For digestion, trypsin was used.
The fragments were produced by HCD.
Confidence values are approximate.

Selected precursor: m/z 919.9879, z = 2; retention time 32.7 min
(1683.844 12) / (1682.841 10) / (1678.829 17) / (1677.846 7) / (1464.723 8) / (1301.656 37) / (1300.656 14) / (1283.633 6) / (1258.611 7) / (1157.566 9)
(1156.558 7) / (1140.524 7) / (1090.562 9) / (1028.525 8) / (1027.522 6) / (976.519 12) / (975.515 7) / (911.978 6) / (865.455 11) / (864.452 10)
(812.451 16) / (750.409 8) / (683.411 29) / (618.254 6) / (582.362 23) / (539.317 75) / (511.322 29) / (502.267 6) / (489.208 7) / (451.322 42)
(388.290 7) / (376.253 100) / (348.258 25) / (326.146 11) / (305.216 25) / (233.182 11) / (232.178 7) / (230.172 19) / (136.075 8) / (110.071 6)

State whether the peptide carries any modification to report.
Yes - a TMTpro tag on the N-terminus and a TMTpro tag on K10.

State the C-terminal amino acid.
That is lysine (K).

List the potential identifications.
[+304.2071]-AYPNNYETMK[+304.2071] (high, 99%)

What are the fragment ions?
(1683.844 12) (none) / (1682.841 10) (none) / (1678.829 17) (none) / (1677.846 7) (none) / (1464.723 8) (none) / (1301.656 37) (none) / (1300.656 14) (y8+) / (1283.633 6) (y8-NH3+) / (1258.611 7) (none) / (1157.566 9) (b7+ M+1)
(1156.558 7) (b7+) / (1140.524 7) (none) / (1090.562 9) (none) / (1028.525 8) (none) / (1027.522 6) (b6+) / (976.519 12) (none) / (975.515 7) (y5+) / (911.978 6) (none) / (865.455 11) (b5+ M+1) / (864.452 10) (b5+)
(812.451 16) (y4+) / (750.409 8) (b4+) / (683.411 29) (y3+) / (618.254 6) (internal PNNYE) / (582.362 23) (y2+) / (539.317 75) (b2+) / (511.322 29) (a2+) / (502.267 6) (none) / (489.208 7) (internal YPNN) / (451.322 42) (y1+)
(388.290 7) (none) / (376.253 100) (b1+) / (348.258 25) (a1+) / (326.146 11) (internal PNN) / (305.216 25) (whole tag) / (233.182 11) (none) / (232.178 7) (none) / (230.172 19) (none) / (136.075 8) (Y immonium) / (110.071 6) (none)

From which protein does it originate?
RNA polymerase-associated protein CTR9 homolog (CTR9, Q6PD62), residues 370 to 379.